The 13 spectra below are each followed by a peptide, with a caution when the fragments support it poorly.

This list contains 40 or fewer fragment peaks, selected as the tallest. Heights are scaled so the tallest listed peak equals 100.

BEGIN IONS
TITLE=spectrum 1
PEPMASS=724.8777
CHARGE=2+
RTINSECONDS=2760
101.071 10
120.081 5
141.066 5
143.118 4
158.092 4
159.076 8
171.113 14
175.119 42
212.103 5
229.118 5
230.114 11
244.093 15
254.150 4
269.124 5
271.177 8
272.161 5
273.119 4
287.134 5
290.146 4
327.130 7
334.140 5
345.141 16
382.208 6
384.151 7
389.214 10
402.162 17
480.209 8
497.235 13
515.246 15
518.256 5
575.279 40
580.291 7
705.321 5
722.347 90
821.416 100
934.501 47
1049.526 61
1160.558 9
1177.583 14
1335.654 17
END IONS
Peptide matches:
* IGTQDIVFGEVDR, confident
Precursor mass error: +7.0 ppm
Neutral mass: 1447.741 Da
Identified fragments:
| m/z | ion |
|---|---|
| 101.071 | Imm-Q |
| 120.081 | Imm-F |
| 141.066 | int GT-18 |
| 143.118 | a2 |
| 158.092 | y1-17 |
| 159.076 | int GT |
| 171.113 | b2 |
| 175.119 | y1 |
| 212.103 | int TQ-18 |
| 229.118 | int DI |
| 230.114 | int TQ |
| 244.093 | int QD |
| 254.150 | b3-18 |
| 269.124 | int GTQ-18 |
| 272.161 | b3 |
| 273.119 | y2-17 |
| 287.134 | int GTQ |
| 290.146 | y2 |
| 327.130 | int TQD-18 |
| 334.140 | int FGE |
| 345.141 | int TQD |
| 382.208 | b4-18 |
| 389.214 | y3 |
| 402.162 | int GTQD |
| 497.235 | b5-18 |
| 515.246 | b5 |
| 518.256 | y4 |
| 575.279 | y5 |
| 580.291 | y10-18(2+) |
| 705.321 | y6-17 |
| 722.347 | y6 |
| 821.416 | y7 |
| 934.501 | y8 |
| 1049.526 | y9 |
| 1160.558 | y10-17 |
| 1177.583 | y10 |
| 1335.654 | y12 |

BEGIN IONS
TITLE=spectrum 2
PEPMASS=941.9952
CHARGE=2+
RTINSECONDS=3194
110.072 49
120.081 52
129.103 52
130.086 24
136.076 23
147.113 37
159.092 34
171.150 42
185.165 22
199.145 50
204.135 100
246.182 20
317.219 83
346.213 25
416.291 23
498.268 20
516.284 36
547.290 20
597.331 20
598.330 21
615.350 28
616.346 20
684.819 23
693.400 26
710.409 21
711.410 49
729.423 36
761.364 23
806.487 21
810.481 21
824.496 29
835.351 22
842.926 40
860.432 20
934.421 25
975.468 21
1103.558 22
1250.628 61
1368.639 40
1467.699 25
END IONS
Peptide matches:
* VVFSTVFKDDDDVVIGK, confident
Precursor mass error: +1.8 ppm
Neutral mass: 1881.976 Da
Identified fragments:
| m/z | ion |
|---|---|
| 120.081 | Imm-F |
| 129.103 | y1-18 |
| 130.086 | y1-17 |
| 147.113 | y1 |
| 171.150 | a2 |
| 199.145 | b2 |
| 204.135 | y2 |
| 317.219 | y3 |
| 346.213 | b3 |
| 416.291 | y4 |
| 516.284 | b5-18 |
| 615.350 | b6-18 |
| 684.819 | b12(2+) |
| 842.926 | y15(2+) |
| 860.432 | y8 |
| 975.468 | y9 |
| 1103.558 | y10 |
| 1250.628 | y11 |
| 1368.639 | b12 |
| 1467.699 | b13 |

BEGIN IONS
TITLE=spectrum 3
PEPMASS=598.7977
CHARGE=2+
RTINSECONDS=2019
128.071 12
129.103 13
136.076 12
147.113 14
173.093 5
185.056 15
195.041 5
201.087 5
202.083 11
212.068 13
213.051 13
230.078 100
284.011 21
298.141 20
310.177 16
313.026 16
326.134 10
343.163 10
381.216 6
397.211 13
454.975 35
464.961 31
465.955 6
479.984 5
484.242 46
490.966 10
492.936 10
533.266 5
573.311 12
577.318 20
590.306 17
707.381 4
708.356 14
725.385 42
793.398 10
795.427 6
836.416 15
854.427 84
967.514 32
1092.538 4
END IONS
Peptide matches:
* N(deam)NIEQISSYK, leaning
* NN(deam)IEQISSYK, doubtful
The doubt is over which residue is modified.
Neutral mass: 1195.581 Da
Identified fragments, taking the likeliest candidate:
| m/z | ion |
|---|---|
| 129.103 | y1-18 |
| 136.076 | Imm-Y |
| 147.113 | y1 |
| 202.083 | a2 |
| 212.068 | b2-18 |
| 213.051 | b2-17 |
| 230.078 | b2 |
| 310.177 | y2 |
| 326.134 | b3-17 |
| 343.163 | b3 |
| 397.211 | y3 |
| 484.242 | y4 |
| 707.381 | y6-18 |
| 708.356 | y6-17 |
| 725.385 | y6 |
| 836.416 | y7-18 |
| 854.427 | y7 |
| 967.514 | y8 |

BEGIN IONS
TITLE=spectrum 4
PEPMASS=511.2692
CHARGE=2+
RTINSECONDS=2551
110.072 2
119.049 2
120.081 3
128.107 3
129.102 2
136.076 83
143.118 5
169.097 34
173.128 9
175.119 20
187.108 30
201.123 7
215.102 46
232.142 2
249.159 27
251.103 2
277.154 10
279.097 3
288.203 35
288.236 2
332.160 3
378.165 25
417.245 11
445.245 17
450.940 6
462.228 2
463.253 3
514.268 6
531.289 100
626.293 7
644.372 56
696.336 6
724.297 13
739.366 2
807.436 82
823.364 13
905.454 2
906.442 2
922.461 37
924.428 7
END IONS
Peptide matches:
* VDYLNELR, confident
Precursor mass error: -0.2 ppm
Neutral mass: 1020.524 Da
Identified fragments:
| m/z | ion |
|---|---|
| 136.076 | Imm-Y |
| 175.119 | y1 |
| 187.108 | a2 |
| 215.102 | b2 |
| 249.159 | int YL-28 |
| 251.103 | int DY-28 |
| 277.154 | int YL |
| 279.097 | int DY |
| 288.203 | y2 |
| 378.165 | b3 |
| 417.245 | y3 |
| 531.289 | y4 |
| 644.372 | y5 |
| 807.436 | y6 |
| 922.461 | y7 |

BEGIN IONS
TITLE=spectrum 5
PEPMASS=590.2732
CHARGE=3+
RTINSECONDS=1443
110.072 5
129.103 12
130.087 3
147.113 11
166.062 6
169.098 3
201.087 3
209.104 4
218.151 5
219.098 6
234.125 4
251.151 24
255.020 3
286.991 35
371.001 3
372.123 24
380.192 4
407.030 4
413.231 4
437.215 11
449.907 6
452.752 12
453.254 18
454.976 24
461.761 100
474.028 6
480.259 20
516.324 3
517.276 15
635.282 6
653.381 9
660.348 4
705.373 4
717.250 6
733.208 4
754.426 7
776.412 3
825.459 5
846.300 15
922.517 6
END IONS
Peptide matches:
* IQ(deam)EGC(cam)EEPATHNALAK, tentative
* IQEGC(cam)EEPATHNALAK picked at isotope +1, doubtful
A deamidated peptide is hard to tell from a heavier isotope of the unmodified one.
Neutral mass: 1767.798 Da
Identified fragments, taking the likeliest candidate:
| m/z | ion |
|---|---|
| 110.072 | Imm-H |
| 129.103 | y1-18 |
| 130.087 | y1-17 |
| 147.113 | y1 |
| 169.098 | int PA |
| 218.151 | y2 |
| 413.231 | y8(2+) |
| 452.752 | y9-18(2+) |
| 453.254 | y9-17(2+) |
| 461.761 | y9(2+) |
| 517.276 | y10-18(2+) |
| 653.381 | y6 |
| 754.426 | y7 |
| 825.459 | y8 |
| 922.517 | y9 |

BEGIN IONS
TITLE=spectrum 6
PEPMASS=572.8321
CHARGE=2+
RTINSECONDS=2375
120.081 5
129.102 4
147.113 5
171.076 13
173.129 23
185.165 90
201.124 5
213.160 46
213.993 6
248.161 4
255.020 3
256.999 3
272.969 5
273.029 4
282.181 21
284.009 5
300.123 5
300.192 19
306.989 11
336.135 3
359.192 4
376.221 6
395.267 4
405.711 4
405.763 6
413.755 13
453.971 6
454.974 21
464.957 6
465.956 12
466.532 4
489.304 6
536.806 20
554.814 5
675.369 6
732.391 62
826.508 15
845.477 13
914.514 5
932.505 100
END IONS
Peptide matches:
* LVSLGGEIQTK, confident
Precursor mass error: -0.3 ppm
Neutral mass: 1143.650 Da
Identified fragments:
| m/z | ion |
|---|---|
| 129.102 | y1-18 |
| 147.113 | y1 |
| 173.129 | int SL-28 |
| 185.165 | a2 |
| 201.124 | int SL |
| 213.160 | b2 |
| 248.161 | y2 |
| 282.181 | b3-18 |
| 300.192 | b3 |
| 359.192 | y3-17 |
| 376.221 | y3 |
| 395.267 | b4-18 |
| 489.304 | y4 |
| 675.369 | y6 |
| 732.391 | y7 |
| 845.477 | y8 |
| 932.505 | y9 |

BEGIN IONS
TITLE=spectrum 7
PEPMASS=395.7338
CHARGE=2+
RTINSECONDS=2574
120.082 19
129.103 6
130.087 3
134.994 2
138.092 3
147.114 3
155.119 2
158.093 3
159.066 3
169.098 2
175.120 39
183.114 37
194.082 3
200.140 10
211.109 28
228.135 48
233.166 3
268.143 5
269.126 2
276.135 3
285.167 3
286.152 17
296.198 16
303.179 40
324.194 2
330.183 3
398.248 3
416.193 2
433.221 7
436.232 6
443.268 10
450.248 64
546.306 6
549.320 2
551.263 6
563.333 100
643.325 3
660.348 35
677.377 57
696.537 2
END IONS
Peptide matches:
* LNLFQR, confident
Precursor mass error: +4.2 ppm
Neutral mass: 789.453 Da
Identified fragments:
| m/z | ion |
|---|---|
| 120.082 | Imm-F |
| 158.093 | y1-17 |
| 175.120 | y1 |
| 200.140 | a2 |
| 211.109 | b2-17 |
| 228.135 | b2 |
| 276.135 | int FQ |
| 285.167 | y2-18 |
| 286.152 | y2-17 |
| 303.179 | y2 |
| 324.194 | b3-17 |
| 433.221 | y3-17 |
| 450.248 | y3 |
| 546.306 | y4-17 |
| 563.333 | y4 |
| 660.348 | y5-17 |
| 677.377 | y5 |

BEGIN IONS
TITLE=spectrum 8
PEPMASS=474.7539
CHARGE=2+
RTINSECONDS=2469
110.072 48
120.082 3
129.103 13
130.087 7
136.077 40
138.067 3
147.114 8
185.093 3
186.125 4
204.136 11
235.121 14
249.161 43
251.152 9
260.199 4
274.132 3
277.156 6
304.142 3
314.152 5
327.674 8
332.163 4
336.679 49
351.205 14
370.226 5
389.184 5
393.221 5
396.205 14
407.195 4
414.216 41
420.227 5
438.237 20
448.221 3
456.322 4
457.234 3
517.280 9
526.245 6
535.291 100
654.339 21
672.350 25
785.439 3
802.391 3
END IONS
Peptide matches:
* YLHPSFGK, confident
Precursor mass error: +7.1 ppm
Neutral mass: 947.493 Da
Identified fragments:
| m/z | ion |
|---|---|
| 110.072 | Imm-H |
| 120.082 | Imm-F |
| 129.103 | y1-18 |
| 130.087 | y1-17 |
| 136.077 | Imm-Y |
| 147.114 | y1 |
| 185.093 | int PS |
| 186.125 | y2-18 |
| 204.136 | y2 |
| 235.121 | int HP |
| 249.161 | a2 |
| 251.152 | int LH |
| 277.156 | b2 |
| 314.152 | int PSF-18 |
| 327.674 | y6-18(2+) |
| 332.163 | int PSF |
| 336.679 | y6(2+) |
| 351.205 | y3 |
| 389.184 | int PSFG |
| 393.221 | y7(2+) |
| 396.205 | b3-18 |
| 414.216 | b3 |
| 420.227 | y4-18 |
| 438.237 | y4 |
| 517.280 | y5-18 |
| 535.291 | y5 |
| 654.339 | y6-18 |
| 672.350 | y6 |
| 785.439 | y7 |
| 802.391 | b7 |

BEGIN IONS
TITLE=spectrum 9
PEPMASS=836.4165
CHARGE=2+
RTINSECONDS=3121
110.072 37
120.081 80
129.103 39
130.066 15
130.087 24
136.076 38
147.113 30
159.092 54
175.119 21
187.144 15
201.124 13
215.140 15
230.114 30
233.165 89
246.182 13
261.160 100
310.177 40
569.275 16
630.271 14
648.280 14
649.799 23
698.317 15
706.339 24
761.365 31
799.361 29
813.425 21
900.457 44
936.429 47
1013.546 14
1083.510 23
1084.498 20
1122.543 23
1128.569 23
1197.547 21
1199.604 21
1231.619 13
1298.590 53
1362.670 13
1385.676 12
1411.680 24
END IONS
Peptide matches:
* FLITNFHTEQMYK, confident
Precursor mass error: +3.5 ppm
Neutral mass: 1670.818 Da
Identified fragments:
| m/z | ion |
|---|---|
| 110.072 | Imm-H |
| 120.081 | Imm-F |
| 129.103 | y1-18 |
| 130.087 | y1-17 |
| 136.076 | Imm-Y |
| 147.113 | y1 |
| 187.144 | int IT-28 |
| 215.140 | int IT |
| 233.165 | a2 |
| 261.160 | b2 |
| 310.177 | y2 |
| 569.275 | y4 |
| 649.799 | y10(2+) |
| 698.317 | y5 |
| 706.339 | y11(2+) |
| 799.361 | y6 |
| 936.429 | y7 |
| 1083.510 | y8 |
| 1197.547 | y9 |
| 1231.619 | b10 |
| 1298.590 | y10 |
| 1362.670 | b11 |
| 1411.680 | y11 |

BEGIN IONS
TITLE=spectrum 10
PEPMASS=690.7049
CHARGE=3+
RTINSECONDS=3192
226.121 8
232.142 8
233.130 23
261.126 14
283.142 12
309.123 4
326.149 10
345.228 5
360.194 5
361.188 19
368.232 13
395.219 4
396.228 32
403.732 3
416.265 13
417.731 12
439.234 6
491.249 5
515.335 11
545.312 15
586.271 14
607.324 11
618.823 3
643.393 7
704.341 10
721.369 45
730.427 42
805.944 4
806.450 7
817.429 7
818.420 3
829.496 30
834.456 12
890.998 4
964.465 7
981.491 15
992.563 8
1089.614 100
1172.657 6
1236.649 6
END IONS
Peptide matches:
* PQGIPNNLM(ox)PYVSQVAIGR, confident
Precursor mass error: +9.7 ppm
Neutral mass: 2069.093 Da
Identified fragments:
| m/z | ion |
|---|---|
| 226.121 | b2 |
| 232.142 | y2 |
| 233.130 | int PY-28 |
| 261.126 | int PY |
| 283.142 | b3 |
| 326.149 | int PNN |
| 345.228 | y3 |
| 360.194 | int PYV |
| 368.232 | a4 |
| 396.228 | b4 |
| 416.265 | y4 |
| 439.234 | int IPNN |
| 515.335 | y5 |
| 545.312 | y10(2+) |
| 586.271 | int PNNLM(ox) |
| 607.324 | b6 |
| 618.823 | y11(2+) |
| 643.393 | y6 |
| 704.341 | b7-17 |
| 721.369 | b7 |
| 730.427 | y7 |
| 817.429 | b8-17 |
| 829.496 | y8 |
| 834.456 | b8 |
| 964.465 | b9-17 |
| 981.491 | b9 |
| 992.563 | y9 |
| 1089.614 | y10 |
| 1172.657 | y11-64 |
| 1236.649 | y11 |

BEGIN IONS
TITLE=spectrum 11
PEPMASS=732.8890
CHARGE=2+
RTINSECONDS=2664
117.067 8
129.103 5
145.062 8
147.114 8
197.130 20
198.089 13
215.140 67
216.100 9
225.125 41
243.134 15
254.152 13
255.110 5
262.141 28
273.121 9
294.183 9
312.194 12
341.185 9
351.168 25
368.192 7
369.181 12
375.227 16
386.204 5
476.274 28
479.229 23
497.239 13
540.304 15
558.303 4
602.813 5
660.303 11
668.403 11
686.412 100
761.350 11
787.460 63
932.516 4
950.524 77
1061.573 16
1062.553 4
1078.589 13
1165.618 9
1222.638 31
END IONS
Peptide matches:
* ELGSQYTPLTIDK, confident
Precursor mass error: +8.6 ppm
Neutral mass: 1463.763 Da
Identified fragments:
| m/z | ion |
|---|---|
| 117.067 | int GS-28 |
| 129.103 | y1-18 |
| 145.062 | int GS |
| 147.114 | y1 |
| 198.089 | int SQ-18 |
| 215.140 | a2 |
| 216.100 | int SQ |
| 225.125 | b2-18 |
| 243.134 | b2 |
| 255.110 | int GSQ-18 |
| 262.141 | y2 |
| 273.121 | int GSQ |
| 294.183 | int TPL-18 |
| 312.194 | int TPL |
| 369.181 | b4-18 |
| 375.227 | y3 |
| 386.204 | int LGSQ |
| 476.274 | y4 |
| 497.239 | b5-18 |
| 540.304 | int PLTID |
| 602.813 | y11-18(2+) |
| 660.303 | b6-18 |
| 668.403 | y6-18 |
| 686.412 | y6 |
| 761.350 | b7-18 |
| 787.460 | y7 |
| 932.516 | y8-18 |
| 950.524 | y8 |
| 1078.589 | y9 |
| 1165.618 | y10 |
| 1222.638 | y11 |

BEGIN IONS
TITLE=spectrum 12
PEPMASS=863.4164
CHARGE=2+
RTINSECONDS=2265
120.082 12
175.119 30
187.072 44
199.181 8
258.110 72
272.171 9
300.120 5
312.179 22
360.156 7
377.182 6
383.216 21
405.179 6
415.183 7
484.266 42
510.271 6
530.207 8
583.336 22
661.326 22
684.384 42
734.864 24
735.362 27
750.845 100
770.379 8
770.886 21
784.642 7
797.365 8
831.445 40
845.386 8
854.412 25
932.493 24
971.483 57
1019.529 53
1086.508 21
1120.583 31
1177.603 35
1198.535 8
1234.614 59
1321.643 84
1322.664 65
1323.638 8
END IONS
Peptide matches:
* GEAFSGGTSTFTVTAHR, confident
Precursor mass error: +3.7 ppm
Neutral mass: 1724.818 Da
Identified fragments:
| m/z | ion |
|---|---|
| 120.082 | Imm-F |
| 175.119 | y1 |
| 187.072 | b2 |
| 258.110 | b3 |
| 312.179 | y2 |
| 377.182 | a4 |
| 383.216 | y3 |
| 405.179 | b4 |
| 484.266 | y4 |
| 510.271 | y9(2+) |
| 583.336 | y5 |
| 661.326 | y13(2+) |
| 684.384 | y6 |
| 734.864 | y14(2+) |
| 735.362 | y14(2+) iso1 |
| 770.379 | y15(2+) |
| 831.445 | y7 |
| 854.412 | prec-18(2+) |
| 932.493 | y8 |
| 1019.529 | y9 |
| 1120.583 | y10 |
| 1177.603 | y11 |
| 1234.614 | y12 |
| 1321.643 | y13 |

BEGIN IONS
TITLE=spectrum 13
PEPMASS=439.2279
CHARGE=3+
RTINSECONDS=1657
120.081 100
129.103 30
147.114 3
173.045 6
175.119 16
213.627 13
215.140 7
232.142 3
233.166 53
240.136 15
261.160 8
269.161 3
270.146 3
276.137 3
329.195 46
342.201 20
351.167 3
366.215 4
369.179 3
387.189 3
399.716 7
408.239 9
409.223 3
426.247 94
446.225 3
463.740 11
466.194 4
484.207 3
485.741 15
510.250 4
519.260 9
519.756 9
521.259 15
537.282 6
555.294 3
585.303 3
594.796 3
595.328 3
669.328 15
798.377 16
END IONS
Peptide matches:
* FLEKENEPPGR, confident
Precursor mass error: +3.8 ppm
Neutral mass: 1314.662 Da
Identified fragments:
| m/z | ion |
|---|---|
| 120.081 | Imm-F |
| 175.119 | y1 |
| 213.627 | y4(2+) |
| 232.142 | y2 |
| 233.166 | a2 |
| 261.160 | b2 |
| 329.195 | y3 |
| 369.179 | int EKE-18 |
| 387.189 | int EKE |
| 408.239 | y4-18 |
| 409.223 | y4-17 |
| 426.247 | y4 |
| 463.740 | y8(2+) |
| 519.260 | y9-18(2+) |
| 537.282 | y5-18 |
| 555.294 | y5 |
| 669.328 | y6 |
| 798.377 | y7 |

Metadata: Biological source: Homo sapiens. MS2 fragmentation method: HCD.